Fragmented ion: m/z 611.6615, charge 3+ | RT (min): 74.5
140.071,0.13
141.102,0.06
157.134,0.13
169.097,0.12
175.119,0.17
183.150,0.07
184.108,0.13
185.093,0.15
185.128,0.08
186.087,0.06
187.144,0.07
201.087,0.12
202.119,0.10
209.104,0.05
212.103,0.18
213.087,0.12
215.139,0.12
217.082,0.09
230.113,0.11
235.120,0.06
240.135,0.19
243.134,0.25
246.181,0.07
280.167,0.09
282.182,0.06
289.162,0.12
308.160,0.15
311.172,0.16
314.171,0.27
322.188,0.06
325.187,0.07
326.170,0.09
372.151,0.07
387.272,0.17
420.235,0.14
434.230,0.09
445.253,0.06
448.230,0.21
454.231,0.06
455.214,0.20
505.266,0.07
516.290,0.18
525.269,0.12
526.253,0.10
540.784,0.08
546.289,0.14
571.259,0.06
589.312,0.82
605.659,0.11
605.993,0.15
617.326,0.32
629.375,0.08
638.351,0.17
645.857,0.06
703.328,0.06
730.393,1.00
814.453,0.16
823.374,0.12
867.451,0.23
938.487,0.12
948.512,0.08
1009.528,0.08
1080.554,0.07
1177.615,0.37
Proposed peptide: QTLEAIPAAAHPMDVLR (prob. 0.99)
Mods: none | Calculated mass: 1831.9615 Da | Precursor error: +0.7 ppm | Share of listed intensity explained: 74% | Backbone bonds with an ion: 10 of 16 | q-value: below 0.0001 | Protein's organism: Paracoccus denitrificans | Order not shown by the fragments: Q1-T2, L3-A5, P12-D14, V15-L16
Interpreted peaks:
140.071,0.13 "?"
141.102,0.06 "PA-CO internal"
157.134,0.13 "AI-CO internal"
169.097,0.12 "PA internal"
175.119,0.17 "y1"
183.150,0.07 "?"
184.108,0.13 "?"
185.093,0.15 "?"
185.128,0.08 "AI internal"
186.087,0.06 "?"
187.144,0.07 "TL-CO internal"
201.087,0.12 "EA internal"
202.119,0.10 "a2"
209.104,0.05 "AH internal"
212.103,0.18 "b2-H2O"
213.087,0.12 "b2-NH3"
215.139,0.12 "TL internal"
217.082,0.09 "?"
230.113,0.11 "b2"
235.120,0.06 "HP internal"
240.135,0.19 "PAA internal"
243.134,0.25 "LE internal"
246.181,0.07 "?"
280.167,0.09 "?"
282.182,0.06 "AIP internal"
289.162,0.12 "?"
308.160,0.15 "?"
311.172,0.16 "PAAA internal"
314.171,0.27 "LEA internal"
322.188,0.06 "?"
325.187,0.07 "b3-H2O"
326.170,0.09 "b3-NH3"
372.151,0.07 "?"
387.272,0.17 "y3"
420.235,0.14 "?"
434.230,0.09 "y7^2"
445.253,0.06 "?"
448.230,0.21 "PAAAH internal"
454.231,0.06 "b4-H2O"
455.214,0.20 "b4-NH3"
505.266,0.07 "y9^2"
516.290,0.18 "?"
525.269,0.12 "b5-H2O"
526.253,0.10 "b5-NH3"
540.784,0.08 "y10^2"
546.289,0.14 "?"
571.259,0.06 "?"
589.312,0.82 "y11^2"
605.659,0.11 "precursor-H2O^3"
605.993,0.15 "precursor-NH3^3"
617.326,0.32 "?"
629.375,0.08 "?"
638.351,0.17 "b6-H2O"
645.857,0.06 "y12^2"
703.328,0.06 "?"
730.393,1.00 "y6"
814.453,0.16 "?"
823.374,0.12 "?"
867.451,0.23 "y7"
938.487,0.12 "y8"
948.512,0.08 "b10-H2O"
1009.528,0.08 "y9"
1080.554,0.07 "y10"
1177.615,0.37 "y11"

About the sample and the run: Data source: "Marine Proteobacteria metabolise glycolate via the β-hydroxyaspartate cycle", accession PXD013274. Origin (species): Paracoccus denitrificans PD1222. Enzyme used for proteolysis: trypsin. The data come from Q Exactive.